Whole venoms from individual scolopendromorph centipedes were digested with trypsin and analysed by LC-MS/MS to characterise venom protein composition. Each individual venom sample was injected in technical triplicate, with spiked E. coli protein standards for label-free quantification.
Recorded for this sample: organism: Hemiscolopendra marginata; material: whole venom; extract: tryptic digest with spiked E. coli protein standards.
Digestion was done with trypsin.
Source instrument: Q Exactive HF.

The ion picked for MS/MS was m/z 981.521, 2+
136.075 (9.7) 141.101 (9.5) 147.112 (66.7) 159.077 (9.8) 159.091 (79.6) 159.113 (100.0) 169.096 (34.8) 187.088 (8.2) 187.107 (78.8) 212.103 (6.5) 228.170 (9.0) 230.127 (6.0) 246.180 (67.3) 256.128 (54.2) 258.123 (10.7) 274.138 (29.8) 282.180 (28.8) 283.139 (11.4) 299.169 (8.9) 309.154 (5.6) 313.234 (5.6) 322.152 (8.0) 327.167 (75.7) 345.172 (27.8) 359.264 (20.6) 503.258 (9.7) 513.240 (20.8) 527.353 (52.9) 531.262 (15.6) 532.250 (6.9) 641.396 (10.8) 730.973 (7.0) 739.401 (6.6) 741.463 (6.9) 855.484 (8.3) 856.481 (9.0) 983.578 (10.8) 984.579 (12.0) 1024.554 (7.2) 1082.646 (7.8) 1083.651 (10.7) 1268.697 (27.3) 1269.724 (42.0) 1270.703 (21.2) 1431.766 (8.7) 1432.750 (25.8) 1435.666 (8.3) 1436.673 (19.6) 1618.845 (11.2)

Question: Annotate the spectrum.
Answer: {"147.112": "y1", "246.180": "y2", "359.264": "y3", "527.353": "y5", "641.396": "y6", "855.484": "y8", "983.578": "y9", "1082.646": "y10", "1268.697": "y12", "1431.766": "y13", "187.107": "b2", "274.138": "b3", "345.172": "b4", "531.262": "b5", "1435.666": "b13", "228.170": "y2-18", "169.096": "b2-18", "256.128": "b3-18", "327.167": "b4-18", "513.240": "b5-18", "159.113": "a2", "503.258": "a5", "159.077": "internal SA", "212.103": "internal NP", "230.127": "internal AW-28", "258.123": "internal AW", "282.180": "internal PAI", "283.139": "internal NPA", "136.075": "Imm-Y", "159.091": "Imm-W", "856.481": "y8 isotope", "984.579": "y9 isotope"}

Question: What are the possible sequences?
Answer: SVSAWYGEVKDVNPAIVK
Estimated probability: 99%

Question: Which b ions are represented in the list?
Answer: b2, b3, b4, b5 and b13.

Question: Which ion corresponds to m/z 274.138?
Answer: m/z 274.138 represents b3, namely the first 3 residues (SVS), charge 1+.

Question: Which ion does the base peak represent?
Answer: The m/z 159.113 peak is a2, meaning the first 2 residues (SV), charge 1+, minus CO.

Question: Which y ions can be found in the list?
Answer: y1, y2, y3, y5, y6, y8, y9, y10, y12 and y13.